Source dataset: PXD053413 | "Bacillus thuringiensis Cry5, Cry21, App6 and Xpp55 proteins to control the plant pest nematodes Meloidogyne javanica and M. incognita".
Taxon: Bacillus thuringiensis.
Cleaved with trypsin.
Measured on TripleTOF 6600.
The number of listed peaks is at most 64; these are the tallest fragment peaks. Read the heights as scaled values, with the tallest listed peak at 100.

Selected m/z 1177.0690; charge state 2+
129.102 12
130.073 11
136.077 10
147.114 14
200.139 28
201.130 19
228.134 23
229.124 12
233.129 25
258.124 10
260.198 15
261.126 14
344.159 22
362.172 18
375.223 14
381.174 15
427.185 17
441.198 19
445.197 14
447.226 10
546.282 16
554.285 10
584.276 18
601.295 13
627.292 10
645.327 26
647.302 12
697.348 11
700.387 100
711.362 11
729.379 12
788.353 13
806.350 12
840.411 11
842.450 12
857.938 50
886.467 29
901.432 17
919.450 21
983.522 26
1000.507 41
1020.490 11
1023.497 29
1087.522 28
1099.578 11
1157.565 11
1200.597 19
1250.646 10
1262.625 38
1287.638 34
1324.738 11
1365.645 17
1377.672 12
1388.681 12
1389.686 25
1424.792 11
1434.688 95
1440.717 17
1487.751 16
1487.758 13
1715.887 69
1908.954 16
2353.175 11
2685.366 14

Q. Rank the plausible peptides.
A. ESLDPYTLGDYVNWPDIDIK
Estimated confidence: confident

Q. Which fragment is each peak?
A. [(129.102, "y1-18"), (136.077, "immonium Y"), (147.114, "y1"), (260.198, "y2"), (344.159, "int(PYT-18)"), (362.172, "int(PYT)"), (375.223, "y3"), (427.185, "b4-18"), (441.198, "int(PDID)"), (445.197, "b4"), (554.285, "int(PDIDI)"), (647.302, "int(PYTLGD)"), (700.387, "y6"), (788.353, "b7-18"), (806.350, "b7"), (886.467, "y7"), (901.432, "b8-18"), (919.450, "b8"), (1000.507, "y8"), (1099.578, "y9"), (1262.625, "y10"), (1377.672, "y11"), (1434.688, "y12"), (1908.954, "y16")]

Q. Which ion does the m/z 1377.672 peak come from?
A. At m/z 1377.672 the ion is y11, which denotes the last 11 residues (DYVNWPDIDIK), charge 1+.

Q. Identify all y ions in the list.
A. y1, y2, y3, y6, y7, y8, y9, y10, y11, y12 and y16.

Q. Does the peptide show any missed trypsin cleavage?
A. Missed cleavages: none.